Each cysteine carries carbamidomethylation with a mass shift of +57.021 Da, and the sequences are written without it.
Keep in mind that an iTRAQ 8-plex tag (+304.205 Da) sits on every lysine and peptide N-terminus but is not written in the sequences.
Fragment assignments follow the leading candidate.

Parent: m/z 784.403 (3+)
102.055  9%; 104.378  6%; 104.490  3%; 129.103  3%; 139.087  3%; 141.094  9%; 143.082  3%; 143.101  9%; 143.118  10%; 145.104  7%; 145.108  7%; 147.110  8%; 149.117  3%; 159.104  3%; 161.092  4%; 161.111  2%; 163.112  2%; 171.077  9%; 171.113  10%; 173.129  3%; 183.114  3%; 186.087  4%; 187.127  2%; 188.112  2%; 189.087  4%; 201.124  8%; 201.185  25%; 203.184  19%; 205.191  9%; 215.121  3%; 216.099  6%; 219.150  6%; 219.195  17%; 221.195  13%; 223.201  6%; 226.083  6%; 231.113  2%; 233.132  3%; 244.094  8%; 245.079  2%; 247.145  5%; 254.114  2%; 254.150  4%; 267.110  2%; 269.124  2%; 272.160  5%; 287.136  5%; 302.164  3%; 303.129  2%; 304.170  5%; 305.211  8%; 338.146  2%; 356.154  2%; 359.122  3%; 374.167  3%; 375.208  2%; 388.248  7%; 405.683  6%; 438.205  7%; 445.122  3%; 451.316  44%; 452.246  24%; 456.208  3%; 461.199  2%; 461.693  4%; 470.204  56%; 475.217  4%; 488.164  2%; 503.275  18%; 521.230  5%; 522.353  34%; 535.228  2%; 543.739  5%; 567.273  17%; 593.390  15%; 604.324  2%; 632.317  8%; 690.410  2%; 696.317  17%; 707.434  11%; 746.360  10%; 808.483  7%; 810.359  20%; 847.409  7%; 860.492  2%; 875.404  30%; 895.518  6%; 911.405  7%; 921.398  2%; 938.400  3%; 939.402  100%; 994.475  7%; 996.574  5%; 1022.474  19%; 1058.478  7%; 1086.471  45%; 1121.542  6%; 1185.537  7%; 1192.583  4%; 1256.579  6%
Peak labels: imm. E 102.055, AVT-H2O internal 254.150, TNA-H2O internal 269.124, AVT internal 272.160, TNA internal 287.136, STN internal 303.129, cleaved tag 305.211, DEN internal 359.122, STNA internal 374.167, y1+ 451.316, b1+ 452.246, DENE internal 488.164, b2-CH4SO+ 503.275, y2+ 522.353, b2+ 567.273, y3+ 593.390, b3-CH4SO+ 632.317, y4-NH3+ 690.410, b3+ 696.317, y4+ 707.434, b4-CH4SO+ 746.360, y5+ 808.483, b4+ 810.359, b5-CH4SO+ 875.404, y6+ 895.518, a5+ 911.405, b5-H2O+ 921.398, b5+ 939.402, b6-CH4SO+ 1022.474, a6+ 1058.478, b6+ 1086.471, b7-CH4SO+ 1121.542, b7+ 1185.537, b8-CH4SO+ 1192.583, b8+ 1256.579
Top candidate: M(ox)DENEFVAVTSTNAAK - near certain, 99%
Modified residues: oxidation on M1
Chemical formula: C86[13C]14H163N25[15N]2O35S
Calculated monoisotopic mass: 2350.1936 Da
Intensity explained: 56%
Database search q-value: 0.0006
Residues the ladder does not order: V9-T10

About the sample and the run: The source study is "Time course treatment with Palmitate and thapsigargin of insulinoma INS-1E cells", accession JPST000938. The biological source of the sample is Rattus rattus. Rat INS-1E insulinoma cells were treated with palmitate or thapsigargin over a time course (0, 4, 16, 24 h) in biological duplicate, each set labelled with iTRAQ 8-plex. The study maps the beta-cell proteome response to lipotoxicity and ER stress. Experimental condition: material: INS-1E insulinoma cells; strain: INS-1E. The protein sample was treated with trypsin for digestion. Acquisition details: instrument LTQ Orbitrap Velos, fragmentation HCD.